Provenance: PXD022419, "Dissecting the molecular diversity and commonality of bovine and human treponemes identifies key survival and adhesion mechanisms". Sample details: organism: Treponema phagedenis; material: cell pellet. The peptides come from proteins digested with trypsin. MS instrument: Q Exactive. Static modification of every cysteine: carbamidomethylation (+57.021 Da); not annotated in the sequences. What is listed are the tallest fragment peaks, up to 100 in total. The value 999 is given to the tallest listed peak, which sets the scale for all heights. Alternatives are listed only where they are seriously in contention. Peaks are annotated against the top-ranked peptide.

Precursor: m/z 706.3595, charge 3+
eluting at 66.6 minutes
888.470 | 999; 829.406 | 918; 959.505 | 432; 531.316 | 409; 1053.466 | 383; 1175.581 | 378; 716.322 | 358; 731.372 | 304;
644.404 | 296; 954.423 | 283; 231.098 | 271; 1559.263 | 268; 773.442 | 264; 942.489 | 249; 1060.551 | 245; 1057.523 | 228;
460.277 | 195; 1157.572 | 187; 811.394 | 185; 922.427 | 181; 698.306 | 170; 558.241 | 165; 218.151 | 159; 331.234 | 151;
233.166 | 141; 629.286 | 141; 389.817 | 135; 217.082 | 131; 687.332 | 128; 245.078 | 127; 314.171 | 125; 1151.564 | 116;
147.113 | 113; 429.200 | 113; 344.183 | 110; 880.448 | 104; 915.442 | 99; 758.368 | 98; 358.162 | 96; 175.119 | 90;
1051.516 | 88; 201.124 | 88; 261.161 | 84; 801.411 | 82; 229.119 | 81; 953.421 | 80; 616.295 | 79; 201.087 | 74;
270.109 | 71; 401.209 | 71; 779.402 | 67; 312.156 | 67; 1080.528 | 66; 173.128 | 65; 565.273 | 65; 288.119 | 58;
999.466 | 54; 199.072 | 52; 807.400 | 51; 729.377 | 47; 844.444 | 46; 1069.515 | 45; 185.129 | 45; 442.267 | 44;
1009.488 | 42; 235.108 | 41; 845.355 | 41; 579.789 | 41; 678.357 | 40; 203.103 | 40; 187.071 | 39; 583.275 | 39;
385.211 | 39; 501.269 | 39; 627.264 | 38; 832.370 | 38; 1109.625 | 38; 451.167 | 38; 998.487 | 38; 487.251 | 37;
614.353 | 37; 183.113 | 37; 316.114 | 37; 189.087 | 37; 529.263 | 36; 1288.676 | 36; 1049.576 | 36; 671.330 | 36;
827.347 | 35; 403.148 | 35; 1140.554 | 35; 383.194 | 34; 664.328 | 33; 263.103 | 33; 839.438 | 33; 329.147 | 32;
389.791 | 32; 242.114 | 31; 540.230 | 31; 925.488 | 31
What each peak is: 147.11 y1 +K, 218.15 y2 +A, 331.23 y3 +I, 460.28 y4 +E, 531.32 y5 +A, 644.40 y6 +I, 773.44 y7 +E, 888.47 y8 +D, 959.51 y9 +A, 1060.55 y10 +T, 1175.58 y11 +D, 1288.68 y12 +L, 329.15 b4, 629.29 b7 +KGD, 716.32 b8 +S, 829.41 b9 +L, 942.49 b10 +L, 1057.52 b11 +D, 529.26 b11++, 579.79 b12++ +T, 201.12 y2-NH3, 442.27 y4-H2O, 1157.57 y11-H2O, 698.31 b8-H2O, 811.39 b9-H2O, 1140.55 b12-H2O, 801.41 a9, 185.13 internal IA, 187.07 internal AD, 189.09 internal DT-CO, 199.07 internal DT-H2O, 201.09 internal AE, 217.08 internal DT, 229.12 internal LD, 245.08 internal DE, 270.11 internal DTA-H2O, 288.12 internal DTA, 314.17 internal EIA, 316.11 internal ADE, 358.16 internal DEI, 385.21 internal AEIA, 403.15 internal DTAD, 429.20 internal ADEI
Best candidate: AAADKGDSLLDTADEIAEIAK - confident, 99%
PTMs: none; Theoretical neutral mass: 2116.0536 Da; Precursor error: +1.5 ppm; Intensity explained: 61%; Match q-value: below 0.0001; Protein match: Dihydroxyacetone kinase subunit L (dhaL, A0A0B7H270); Position in protein: 138-158; Observed mass: 2116.057 Da; Order not shown by the fragments: A1-D4, K5-D7